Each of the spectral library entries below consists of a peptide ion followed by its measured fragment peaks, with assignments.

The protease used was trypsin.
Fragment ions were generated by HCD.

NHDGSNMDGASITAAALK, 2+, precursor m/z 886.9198
(126.055, 7)
(129.102, 21) "y1-H2O"
(130.086, 19) "y1-NH3"
(136.076, 7)
(138.056, 6)
(147.113, 32) "y1"
(166.062, 6)
(187.143, 6)
(207.088, 8)
(216.100, 8) "internal GAS"
(235.083, 57) "b2-NH3"
(252.109, 100) "b2"
(253.091, 9) "internal HD"
(259.093, 16)
(260.198, 31) "y2"
(268.164, 6)
(284.159, 9)
(331.235, 23) "y3"
(332.099, 7)
(349.124, 15) "b3-H2O"
(350.109, 16) "b3-NH3"
(367.137, 27) "b3"
(390.199, 8)
(402.272, 26) "y4"
(407.135, 8) "b4-NH3"
(424.158, 8) "b4"
(473.310, 19) "y5"
(490.496, 7)
(511.194, 16) "b5"
(574.359, 26) "y6"
(608.214, 11) "b6-NH3"
(625.241, 11) "b6"
(641.759, 27) "b13-H2O^2"
(651.264, 9)
(668.274, 9)
(668.770, 14)
(677.277, 13) "b14-H2O^2"
(688.636, 9)
(756.275, 11) "b7"
(774.480, 18) "y8"
(829.897, 15) "y17^2"
(830.399, 22) "y17^2+i"
(860.894, 13)
(861.392, 15)
(869.902, 11)
(870.392, 18)
(871.301, 14) "b8"
(878.404, 35) "precursor-NH3^2"
(900.383, 13)
(902.527, 26) "y10"
(999.369, 11) "b10"
(1000.362, 12)
(1017.560, 19) "y11"
(1051.358, 13)
(1068.383, 13) "b11-H2O"
(1086.393, 12) "b11"
(1148.600, 9) "y12"
(1212.233, 9)
(1262.629, 13)
(1349.678, 12) "y14"
(1370.618, 10)
(1406.695, 25) "y15"
(1513.613, 10)
(1521.729, 27) "y16"
Assignment confidence: firm

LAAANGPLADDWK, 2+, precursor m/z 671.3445
(101.072, 12)
(102.055, 9)
(104.053, 14)
(110.072, 16)
(115.087, 17) "internal AA-CO"
(120.081, 13)
(129.102, 21) "y1-H2O"
(130.087, 9) "y1-NH3"
(136.076, 24)
(143.082, 22) "internal AA"
(147.113, 20) "y1"
(157.134, 52) "a2"
(159.092, 14) "imm(W)"
(175.119, 20)
(183.149, 8) "internal PL-CO"
(185.093, 7)
(185.129, 100) "b2"
(185.165, 40)
(186.088, 8) "internal AN"
(199.181, 10)
(201.123, 7)
(211.144, 16) "internal PL"
(213.160, 27)
(214.119, 8) "internal AAA"
(243.135, 7)
(251.151, 9)
(252.098, 6)
(254.149, 8)
(256.166, 55) "b3"
(257.124, 8) "internal AAN"
(282.182, 7) "internal PLA"
(288.203, 7)
(333.192, 37) "y2"
(342.203, 11)
(365.180, 9) "y6-H2O^2"
(383.194, 7)
(397.209, 10) "internal PLAD"
(413.242, 7)
(436.221, 10)
(448.221, 12) "y3"
(473.285, 8)
(496.276, 7)
(507.252, 6)
(512.236, 10) "internal PLADD"
(544.320, 10)
(563.246, 16) "y4"
(631.352, 38)
(634.283, 26) "y5"
(730.421, 56)
(764.352, 7)
(829.491, 21)
(844.421, 31) "y7"
(901.441, 40) "y8"
(930.535, 25)
(998.464, 10) "y9-NH3"
(1001.579, 23)
(1015.484, 27) "y9"
(1061.500, 15)
(1069.489, 7) "y10-NH3"
(1086.528, 17) "y10"
(1087.517, 11)
(1113.521, 8)
(1130.612, 27)
(1157.554, 10) "y11"
Assignment confidence: firm

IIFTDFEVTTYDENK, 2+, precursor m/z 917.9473
(129.102, 22) "y1-H2O"
(133.044, 10)
(136.076, 32) "imm(Y)"
(147.113, 13) "y1"
(159.092, 26)
(175.119, 22)
(185.129, 12)
(199.181, 100) "a2"
(201.124, 12) "internal VT"
(215.139, 10)
(221.129, 18) "internal FT-CO"
(226.119, 9)
(227.103, 13)
(227.176, 62) "b2"
(231.114, 12) "internal FT-H2O"
(235.108, 10)
(245.076, 15) "internal DE"
(249.122, 16) "internal FT"
(261.157, 25) "y2"
(277.119, 19) "internal FE"
(315.112, 14)
(346.140, 17) "internal FTD-H2O"
(361.183, 9)
(364.150, 28) "internal FTD"
(372.188, 19) "y3-H2O"
(376.189, 11) "internal FEV"
(390.200, 13) "y3"
(392.147, 11) "internal DFE"
(402.114, 16)
(447.145, 11)
(475.143, 10)
(493.196, 13) "internal TDFE"
(501.182, 15)
(505.225, 18) "y4"
(572.222, 18)
(618.324, 15)
(643.254, 13)
(668.291, 26) "y5"
(687.369, 28)
(725.411, 13)
(760.386, 21)
(769.335, 24) "y6"
(770.351, 12)
(870.385, 51) "y7"
(873.471, 17)
(944.512, 30)
(969.457, 24) "y8"
(1096.575, 9)
(1098.486, 15) "y9"
(1099.496, 17) "y9+i"
(1130.622, 28)
(1136.486, 10)
(1137.512, 10)
(1167.606, 13) "b10"
(1201.652, 19)
(1245.583, 18) "y10"
(1246.570, 18)
(1360.593, 13) "y11"
(1361.644, 31)
(1461.634, 21) "y12"
(1522.713, 13)
(1579.753, 12)
(1591.689, 11) "y13-NH3"
(1608.721, 19) "y13"
Assignment confidence: firm

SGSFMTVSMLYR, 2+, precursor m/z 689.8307
(96.607, 5)
(104.053, 13) "imm(M)"
(110.072, 7)
(117.066, 7) "a2"
(120.081, 100) "imm(F)"
(129.103, 6)
(130.087, 6)
(136.076, 22) "imm(Y)"
(143.082, 6)
(145.061, 24) "b2"
(147.113, 8)
(157.134, 6)
(158.094, 5) "y1-NH3"
(159.092, 6)
(171.077, 7)
(173.129, 6) "internal TV-CO"
(175.119, 28) "y1"
(185.129, 9)
(186.088, 7)
(187.072, 6)
(188.103, 11)
(189.103, 5)
(198.088, 7)
(201.123, 5) "internal TV"
(203.118, 9)
(204.098, 6) "a3"
(207.113, 23) "internal SF-CO"
(214.083, 28) "b3-H2O"
(216.098, 9)
(219.081, 6) "internal SM"
(232.093, 34) "b3"
(235.108, 9) "internal SF"
(251.122, 10) "internal FM-CO"
(256.166, 4)
(270.109, 11)
(274.119, 5)
(279.117, 5) "internal FM"
(321.156, 9) "y2-NH3"
(332.164, 7) "internal MTV"
(333.156, 18)
(333.193, 7)
(338.182, 12) "y2"
(351.167, 10) "a4"
(361.150, 19) "b4-H2O"
(379.162, 7) "b4"
(399.168, 5)
(417.174, 5)
(434.194, 5)
(451.269, 8) "y3"
(582.309, 11) "y4"
(593.239, 5) "b6-H2O"
(606.275, 5)
(669.339, 67) "y5"
(768.408, 47) "y6"
(825.427, 5)
(851.445, 7) "y7-H2O"
(869.455, 100) "y7"
(947.455, 5)
(982.490, 7) "y8-H2O"
(983.481, 4)
(992.547, 7)
(1000.496, 63) "y8"
(1051.468, 11)
(1147.565, 13) "y9"
Assignment confidence: firm

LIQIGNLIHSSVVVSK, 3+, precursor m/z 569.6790
(120.081, 28)
(129.103, 27) "y1-H2O"
(130.087, 20) "y1-NH3"
(136.076, 100)
(143.118, 10)
(147.113, 30) "y1"
(169.134, 9)
(171.113, 9)
(172.072, 10)
(175.119, 18)
(187.144, 42)
(197.129, 26)
(199.181, 97) "a2"
(200.140, 16)
(207.113, 77)
(214.155, 23)
(215.140, 31)
(216.136, 10) "y2-H2O"
(225.124, 14)
(227.176, 22) "b2"
(234.145, 50) "y2"
(235.108, 33)
(242.150, 20)
(247.111, 9)
(260.198, 8)
(265.119, 8)
(285.157, 25) "internal IGN"
(326.172, 9)
(333.213, 18) "y3"
(355.235, 15) "b3"
(396.188, 9)
(404.251, 10)
(421.742, 11) "y8^2"
(451.230, 15)
(499.741, 16)
(509.274, 21)
(510.269, 16)
(519.275, 8)
(564.797, 8)
(588.288, 15)
(609.337, 9)
(615.319, 10)
(620.357, 22) "y12^2"
(621.370, 13) "b6-H2O"
(635.381, 12)
(666.344, 10)
(676.900, 13) "y13^2"
(677.404, 13) "y13^2+i"
(705.418, 18) "y7"
(731.920, 12) "y14-H2O^2"
(732.419, 22) "y14-NH3^2"
(748.458, 9)
(758.395, 25)
(795.388, 17)
(842.474, 39) "y8"
(887.435, 29)
(890.484, 9)
(923.501, 8)
(955.558, 14) "y9"
(998.466, 12)
(1015.504, 23)
(1128.574, 9)
(1131.620, 9)
(1229.638, 8)
Assignment confidence: firm

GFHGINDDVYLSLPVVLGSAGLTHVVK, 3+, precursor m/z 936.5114
(197.129, 60) "internal PV"
(211.144, 19) "internal LP"
(215.139, 14) "internal LT"
(226.155, 10)
(234.857, 10)
(244.093, 11)
(244.167, 68)
(255.613, 10)
(268.167, 20)
(268.315, 11)
(296.169, 10)
(296.197, 62) "internal PVV"
(298.178, 13) "internal SLP"
(310.213, 13) "internal LPV"
(324.149, 10) "b3-H2O"
(342.159, 12) "b3"
(346.177, 43)
(474.276, 15)
(482.311, 21) "y4"
(496.951, 12)
(530.765, 14)
(537.249, 15)
(583.358, 24) "y5"
(617.293, 17)
(619.807, 14)
(651.302, 18) "b12-NH3^2"
(651.811, 21)
(688.915, 17) "y14^2"
(723.362, 14)
(753.461, 22) "y7"
(836.474, 18)
(856.355, 27) "b8"
(879.981, 22)
(880.494, 16)
(884.528, 23)
(911.540, 19) "y9"
(927.449, 17)
(955.432, 84) "b9"
(968.559, 100) "y10"
(1032.555, 16)
(1060.587, 16)
(1081.637, 45) "y11"
(1118.494, 67) "b10"
(1131.626, 15)
(1141.661, 19)
(1142.682, 21)
(1166.510, 19)
(1180.722, 25) "y12"
(1181.708, 18)
(1231.607, 28)
(1256.685, 26)
(1257.691, 51)
(1300.618, 53) "b12-H2O"
(1301.611, 56) "b12-H2O+i"
(1318.614, 22) "b12"
(1319.615, 25) "b12+i"
(1376.828, 100) "y14"
(1385.671, 19)
(1413.674, 36) "b13-H2O"
(1427.816, 26)
(1431.680, 36) "b13"
(1432.686, 57) "b13+i"
(1661.876, 33)
(1664.929, 16)
Assignment confidence: firm